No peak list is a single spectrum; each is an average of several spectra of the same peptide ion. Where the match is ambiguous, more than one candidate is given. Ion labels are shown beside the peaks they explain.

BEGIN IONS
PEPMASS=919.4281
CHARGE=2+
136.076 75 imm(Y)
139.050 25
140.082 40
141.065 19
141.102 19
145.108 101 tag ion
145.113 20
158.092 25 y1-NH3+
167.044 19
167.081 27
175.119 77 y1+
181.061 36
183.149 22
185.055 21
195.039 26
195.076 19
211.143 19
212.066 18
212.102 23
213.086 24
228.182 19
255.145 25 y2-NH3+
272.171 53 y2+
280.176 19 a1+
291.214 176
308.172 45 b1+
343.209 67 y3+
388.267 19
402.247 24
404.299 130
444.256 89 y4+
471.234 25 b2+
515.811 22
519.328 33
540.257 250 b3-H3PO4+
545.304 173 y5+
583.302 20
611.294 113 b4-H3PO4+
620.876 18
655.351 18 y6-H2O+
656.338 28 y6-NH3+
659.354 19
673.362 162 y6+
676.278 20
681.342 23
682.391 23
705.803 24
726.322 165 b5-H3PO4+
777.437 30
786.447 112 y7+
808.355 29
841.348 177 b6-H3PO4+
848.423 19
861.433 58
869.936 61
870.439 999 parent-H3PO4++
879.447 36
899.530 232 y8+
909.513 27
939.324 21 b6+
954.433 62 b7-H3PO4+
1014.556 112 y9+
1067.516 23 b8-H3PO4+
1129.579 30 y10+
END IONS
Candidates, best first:
- [+144.1021]-YYS[+79.9663]ADDLLQTTAPR 0.99
Chemical formula: C75[13C]3H121N19[15N]O29P
Calculated mass: 1836.8417 Da
Matched intensity: 73%
Cleavages seen: 12 of 13
Order taken from the database: S3-A4

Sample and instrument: Species of origin: Plasmodium falciparum. Fragmentation by HCD.